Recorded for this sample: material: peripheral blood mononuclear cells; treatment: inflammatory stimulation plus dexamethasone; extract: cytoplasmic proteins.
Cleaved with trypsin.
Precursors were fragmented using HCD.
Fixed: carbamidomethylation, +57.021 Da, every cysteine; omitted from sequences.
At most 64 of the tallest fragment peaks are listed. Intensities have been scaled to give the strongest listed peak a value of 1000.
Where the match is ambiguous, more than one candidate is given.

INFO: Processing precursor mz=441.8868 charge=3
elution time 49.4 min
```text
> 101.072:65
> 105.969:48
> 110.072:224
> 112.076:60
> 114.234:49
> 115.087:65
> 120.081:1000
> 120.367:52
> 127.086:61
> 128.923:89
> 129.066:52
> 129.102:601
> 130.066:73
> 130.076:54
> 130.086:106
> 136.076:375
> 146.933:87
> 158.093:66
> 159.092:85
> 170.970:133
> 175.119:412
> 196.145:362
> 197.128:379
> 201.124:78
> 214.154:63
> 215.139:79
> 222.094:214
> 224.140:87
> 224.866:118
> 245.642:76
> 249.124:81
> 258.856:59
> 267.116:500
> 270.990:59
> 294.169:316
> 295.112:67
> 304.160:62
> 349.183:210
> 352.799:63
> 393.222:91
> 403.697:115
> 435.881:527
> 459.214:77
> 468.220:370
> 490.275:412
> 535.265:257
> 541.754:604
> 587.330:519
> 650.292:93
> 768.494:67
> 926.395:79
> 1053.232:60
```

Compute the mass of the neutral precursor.
Mass (neutral) 1322.639 Da, computed as (m/z − 1.00728) × 3.

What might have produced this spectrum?
QLFERDWSSR
Match probability: 99%

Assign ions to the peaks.
101.072,a1
120.081,imm(F)
158.093,y1-NH3
159.092,imm(W)
175.119,y1
214.154,a2
224.140,b2-H2O
349.183,y3
403.697,y6++
435.881,precursor-H2O+++
459.214,y7-H2O++
468.220,y7++
535.265,y4
541.754,y8++
650.292,y5

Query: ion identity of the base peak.
The peak at m/z 120.081 is assigned to imm(F), which represents the immonium ion of phenylalanine.

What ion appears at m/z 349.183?
The peak at m/z 349.183 is the ion y3, which here means the last 3 residues (SSR), charge 1+.